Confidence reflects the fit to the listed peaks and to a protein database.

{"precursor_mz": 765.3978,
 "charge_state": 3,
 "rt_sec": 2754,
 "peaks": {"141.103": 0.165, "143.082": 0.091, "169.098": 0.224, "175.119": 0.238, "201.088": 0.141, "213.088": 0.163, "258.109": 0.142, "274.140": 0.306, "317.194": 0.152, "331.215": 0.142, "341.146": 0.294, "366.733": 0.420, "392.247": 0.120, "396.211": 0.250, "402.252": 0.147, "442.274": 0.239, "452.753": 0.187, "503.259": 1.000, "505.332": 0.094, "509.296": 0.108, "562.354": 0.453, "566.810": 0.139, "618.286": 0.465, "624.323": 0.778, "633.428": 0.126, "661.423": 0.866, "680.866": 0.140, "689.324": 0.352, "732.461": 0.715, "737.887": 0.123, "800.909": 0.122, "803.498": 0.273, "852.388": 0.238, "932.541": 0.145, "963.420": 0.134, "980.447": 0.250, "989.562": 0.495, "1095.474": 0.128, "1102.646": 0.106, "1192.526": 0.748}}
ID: [+304.2071]-SLGVAAEGLPDQYADGEAAR [near certain]
Elemental formula: C92[13C]7H157N25[15N]2O35
Cleavages seen: 17 of 19
Observed mass: 2293.172 Da
Residues the ladder does not order: G16-E17
Peak identities: 143.08 (internal-AA), 175.12 (y1), 201.09 (internal-AE), 213.09 (internal-PD), 258.11 (internal-AEG), 317.19 (y3), 341.15 (internal-PDQ), 392.25 (b1), 503.26 (y5), 505.33 (b2), 562.35 (b3), 618.29 (y6), 633.43 (a4), 661.42 (b4), 689.32 (y7), 732.46 (b5), 803.50 (b6), 852.39 (y8), 932.54 (b7), 963.42 (y9-NH3), 980.45 (y9), 989.56 (b8), 1095.47 (y10), 1102.65 (b9), 1192.53 (y11)

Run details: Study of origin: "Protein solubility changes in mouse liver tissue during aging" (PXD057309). The sample analysed here came from Mus musculus. Conditions of this sample: run type: fraction series; material: liver; fraction: 22. Protease: trypsin. Peptides were fragmented with HCD and the spectra were recorded on Orbitrap Exploris 480.